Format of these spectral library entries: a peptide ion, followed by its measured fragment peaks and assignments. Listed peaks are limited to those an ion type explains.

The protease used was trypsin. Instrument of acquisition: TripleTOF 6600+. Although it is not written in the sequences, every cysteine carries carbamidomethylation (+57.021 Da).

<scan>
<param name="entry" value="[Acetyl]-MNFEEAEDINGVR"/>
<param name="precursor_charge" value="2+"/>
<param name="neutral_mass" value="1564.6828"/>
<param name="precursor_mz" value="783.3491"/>
<mz>120.079 146.062 174.059 175.120 288.098 331.206 391.163 407.174 435.161 445.250 558.338 564.216 673.369 693.248 774.837 802.406 873.443 1002.489 1113.510 1131.524 1278.594</mz>
<i>136 136 318 182 638 209 182 364 409 454 136 454 227 182 136 289 1000 926 318 636 182</i>
<ann>"immonium F" "a1+" "b1+" "y1+" "b2+" "y3+" "int NFE" "a3+" "b3+" "y4+" "y5+" "b4+" "y6+" "b5+" "prec-NH3++" "y7+" "y8+" "y9+" "y10-H2O+" "y10+" "y11+"</ann>
</scan>
How sure: confident